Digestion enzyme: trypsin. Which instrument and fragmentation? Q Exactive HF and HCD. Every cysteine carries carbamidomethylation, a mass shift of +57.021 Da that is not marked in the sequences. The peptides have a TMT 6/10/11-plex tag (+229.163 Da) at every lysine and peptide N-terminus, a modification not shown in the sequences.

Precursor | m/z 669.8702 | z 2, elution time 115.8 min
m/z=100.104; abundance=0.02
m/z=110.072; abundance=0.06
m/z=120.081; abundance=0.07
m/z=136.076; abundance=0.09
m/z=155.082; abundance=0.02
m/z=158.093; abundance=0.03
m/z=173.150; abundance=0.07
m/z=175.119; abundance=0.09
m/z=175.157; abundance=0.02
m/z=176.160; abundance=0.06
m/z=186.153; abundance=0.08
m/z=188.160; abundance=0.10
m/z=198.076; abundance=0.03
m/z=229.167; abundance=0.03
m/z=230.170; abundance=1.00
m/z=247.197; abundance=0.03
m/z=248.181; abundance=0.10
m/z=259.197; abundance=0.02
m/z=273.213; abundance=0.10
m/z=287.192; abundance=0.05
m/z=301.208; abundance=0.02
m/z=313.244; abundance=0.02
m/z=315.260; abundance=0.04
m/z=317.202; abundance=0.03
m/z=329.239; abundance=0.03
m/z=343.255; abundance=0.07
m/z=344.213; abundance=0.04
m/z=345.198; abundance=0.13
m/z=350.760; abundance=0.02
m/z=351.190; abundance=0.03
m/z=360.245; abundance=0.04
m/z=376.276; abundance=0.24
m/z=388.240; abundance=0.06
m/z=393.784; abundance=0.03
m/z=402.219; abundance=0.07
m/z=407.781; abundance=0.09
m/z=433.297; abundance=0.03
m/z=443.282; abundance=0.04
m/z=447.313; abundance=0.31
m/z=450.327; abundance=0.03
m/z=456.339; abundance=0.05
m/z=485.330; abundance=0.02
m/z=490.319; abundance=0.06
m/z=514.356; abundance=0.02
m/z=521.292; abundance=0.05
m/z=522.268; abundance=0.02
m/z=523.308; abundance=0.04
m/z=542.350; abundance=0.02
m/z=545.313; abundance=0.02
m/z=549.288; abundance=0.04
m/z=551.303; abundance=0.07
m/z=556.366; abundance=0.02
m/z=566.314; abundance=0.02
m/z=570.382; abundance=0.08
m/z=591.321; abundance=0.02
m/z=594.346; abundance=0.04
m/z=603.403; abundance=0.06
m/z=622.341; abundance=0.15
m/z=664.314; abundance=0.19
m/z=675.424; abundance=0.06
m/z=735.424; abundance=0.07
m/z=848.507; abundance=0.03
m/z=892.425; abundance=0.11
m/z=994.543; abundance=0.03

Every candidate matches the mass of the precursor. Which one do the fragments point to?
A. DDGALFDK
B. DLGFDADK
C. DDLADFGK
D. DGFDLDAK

Candidate D, DGFDLDAK. A count of matched b and y ions gives 3 for A, 3 for B, 4 for C and 9 for D.

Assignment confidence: 99%
Matched peaks:
376.276 → y1
447.313 → y2
675.424 → y4
994.543 → y7
345.198 → b1
402.219 → b2
549.288 → b3
664.314 → b4
892.425 → b6
545.313 → y3-NH3
317.202 → a1
521.292 → a3
120.081 → Imm-F
230.170 → whole tag